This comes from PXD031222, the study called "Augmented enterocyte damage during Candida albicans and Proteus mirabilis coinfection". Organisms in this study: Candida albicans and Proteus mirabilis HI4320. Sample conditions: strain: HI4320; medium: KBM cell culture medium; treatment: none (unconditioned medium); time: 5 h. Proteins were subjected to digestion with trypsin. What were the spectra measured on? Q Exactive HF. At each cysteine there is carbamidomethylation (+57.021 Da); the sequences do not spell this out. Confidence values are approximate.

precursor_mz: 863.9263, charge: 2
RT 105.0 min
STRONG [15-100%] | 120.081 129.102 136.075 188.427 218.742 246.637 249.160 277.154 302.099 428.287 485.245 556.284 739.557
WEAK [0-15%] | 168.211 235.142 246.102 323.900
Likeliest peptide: LYDDAVYFAIAHSNK
Confidence in the match: 0.60
Peaks accounted for: 120.081 = Imm-F, 129.102 = y1-18, 136.075 = Imm-Y, 249.160 = a2, 277.154 = b2, 302.099 = int(DDA), 485.245 = y4, 556.284 = y5